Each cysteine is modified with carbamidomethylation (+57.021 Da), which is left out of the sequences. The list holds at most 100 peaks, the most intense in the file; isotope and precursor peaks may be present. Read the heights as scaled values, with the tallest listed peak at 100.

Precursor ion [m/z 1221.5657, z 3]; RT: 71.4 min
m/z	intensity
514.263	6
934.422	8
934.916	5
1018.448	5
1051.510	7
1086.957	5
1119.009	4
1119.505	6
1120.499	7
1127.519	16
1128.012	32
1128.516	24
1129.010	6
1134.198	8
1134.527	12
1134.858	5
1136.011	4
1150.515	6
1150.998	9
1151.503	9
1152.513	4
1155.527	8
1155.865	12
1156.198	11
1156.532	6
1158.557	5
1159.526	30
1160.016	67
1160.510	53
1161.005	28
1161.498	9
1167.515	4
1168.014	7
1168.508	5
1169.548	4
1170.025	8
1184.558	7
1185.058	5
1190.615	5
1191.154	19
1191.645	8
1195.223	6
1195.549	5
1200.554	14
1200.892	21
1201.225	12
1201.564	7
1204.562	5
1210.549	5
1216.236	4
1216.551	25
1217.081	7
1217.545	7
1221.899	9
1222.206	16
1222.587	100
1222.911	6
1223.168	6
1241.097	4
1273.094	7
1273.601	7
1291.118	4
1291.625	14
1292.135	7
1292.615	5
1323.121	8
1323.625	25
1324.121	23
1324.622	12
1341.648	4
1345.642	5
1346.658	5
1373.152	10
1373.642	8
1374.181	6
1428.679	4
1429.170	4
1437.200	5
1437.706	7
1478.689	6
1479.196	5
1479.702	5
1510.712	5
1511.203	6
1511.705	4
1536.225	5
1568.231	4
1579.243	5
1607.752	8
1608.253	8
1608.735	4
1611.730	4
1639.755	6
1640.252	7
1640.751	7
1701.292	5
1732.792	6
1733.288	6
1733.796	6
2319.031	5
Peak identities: y4 = 514.263 | y7 = 934.422 | y8 = 1120.499 | y18++ = 1159.526 | y21++ = 1323.121 | b9 = 1018.448 | b12 = 1345.642 | b25++ = 1510.712 | y18-NH3++ = 1150.998 | y21-CH4SO++ = 1291.118 | y18-NH3++ 13C = 1151.503 | b25++ 13C = 1511.203 | b25++ 13C2 = 1511.705
Hits:
1. AQWGSNM(ox)QVTLIPTHDSEVM(ox)REWYQETHEK	90%
Modifications: oxidation on M7 and oxidation on M20
Elemental formula: C158H236N44O53S2
Calculated monoisotopic mass: 3661.6566 Da
Intensity explained: 10%
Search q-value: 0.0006
Observed mass: 3661.675 Da

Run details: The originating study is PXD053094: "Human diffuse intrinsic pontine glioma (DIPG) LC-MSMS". The sample is from Homo sapiens. The sample: material: anti-Flag immunoprecipitate from whole-cell lysate; extract: Flag affinity pull-down, SDS-PAGE gel bands. Digestion was done with trypsin. Instrument = Q Exactive HF; fragmentation = HCD.